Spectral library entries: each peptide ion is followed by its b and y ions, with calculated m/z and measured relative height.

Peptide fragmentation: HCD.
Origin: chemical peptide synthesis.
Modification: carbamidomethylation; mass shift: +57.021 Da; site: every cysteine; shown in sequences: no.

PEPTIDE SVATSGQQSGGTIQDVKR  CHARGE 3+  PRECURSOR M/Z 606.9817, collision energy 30
816.919/100 y16++;
187.108/50 b2+;
730.876/50 y14++;
781.400/44 y15++;
687.360/24 y13++;
258.145/19 b3+;
1060.575/19 y10+;
594.820/13 y11++;
973.543/13 y9+;
175.119/12 y1+;
645.368/12 y5+;
530.791/9 y10++;
658.849/8 y12++;
517.309/7 y4+;
402.282/6 y3+;
1188.633/6 y11+;
303.214/4 y2+;
758.452/4 y6+;
487.275/4 y9++;
446.225/3 b5+

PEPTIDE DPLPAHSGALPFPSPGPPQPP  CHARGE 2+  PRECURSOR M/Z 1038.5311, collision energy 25
213.123/100 y2+;
959.495/54 b10+;
689.362/52 y7+;
932.473/42 b19++;
1387.700/38 b14+;
1117.568/34 y11+;
1203.616/34 b12+;
535.287/30 y5+;
873.446/23 y9+;
1863.939/19 b19+;
875.949/14 y18++;
980.999/13 b20++;
1541.775/13 b16+;
846.410/12 b9+;
1230.652/7 y12+;
438.235/6 y4+;
116.071/5 y1+

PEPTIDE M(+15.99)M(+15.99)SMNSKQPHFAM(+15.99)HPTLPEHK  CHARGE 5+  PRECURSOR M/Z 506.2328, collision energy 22
411.229/100 y7++;
569.568/53 b14+++;
510.267/27 y4+;
284.172/27 y2+;
147.113/16 y1+;
402.168/14 b10+++;
662.329/14 y11++;
623.351/11 y5+;
673.297/10 b17+++;
672.335/9 y17+++;
295.078/8 b2+;
602.749/7 b10++;
785.319/6 b13++;
724.399/6 y6+;
588.795/6 y10++;
634.321/6 y16+++;
441.889/5 y11+++;
519.926/5 y13+++;
748.662/5 b19+++;
562.612/4 y14+++;
255.637/4 y4++

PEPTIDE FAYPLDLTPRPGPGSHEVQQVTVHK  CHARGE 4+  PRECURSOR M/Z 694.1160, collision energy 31
798.096/100 y22+++;
219.113/50 b2+;
852.450/34 y23+++;
1091.572/22 y20++;
926.992/18 y17++;
765.745/18 y21+++;
728.050/18 y20+++;
284.172/16 y2+;
147.113/11 y1+;
977.516/11 y18++;
839.473/10 y7+;
689.708/9 y19+++;
382.176/8 b3+;
1034.058/8 y19++;
938.542/8 y8+;
800.416/7 y15++;
878.466/6 y16++;
876.450/5 b24+++;
1148.114/5 y21++;
618.331/4 y17+++;
484.288/4 y4+;
534.296/3 y9++;
192.124/3 y3++

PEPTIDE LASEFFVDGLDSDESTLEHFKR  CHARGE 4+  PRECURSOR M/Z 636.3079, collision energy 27
732.342/100 y12++;
874.908/62 y15++;
674.828/36 y11++;
817.394/32 y14++;
695.340/20 b6+;
631.312/16 y10++;
924.442/12 y16++;
548.271/11 b5+;
788.884/10 y13++;
573.799/9 y9++;
966.457/8 b9+;
185.128/8 b2+;
509.277/6 y8++;
175.119/4 y1+;
587.341/4 y4+;
794.408/4 b7+;
997.976/3 y17++;
716.384/3 y5+;
526.258/3 y13+++;
583.608/3 y15+++;
829.468/2 y6+;
401.203/2 b4+;
1017.548/2 y8+;
450.282/2 y3+;
1071.510/2 y18++;
616.630/2 y16+++;
488.564/2 y12+++;
450.221/1 y11+++;
545.265/1 y14+++;
303.214/1 y2+;
272.160/1 b3+;
930.516/1 y7+;
1146.590/1 y9+;
465.761/1 y7++;
909.435/1 b8+;
415.238/1 y6++;
421.211/1 y10+++;
714.676/1 y18+++

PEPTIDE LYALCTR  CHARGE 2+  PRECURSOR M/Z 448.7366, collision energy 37
620.318/100 y5+;
175.119/64 y1+;
783.382/33 y6+;
549.281/26 y4+;
621.307/24 b5+;
277.155/15 b2+;
436.197/14 y3+;
348.192/4 b3+;
276.167/3 y2+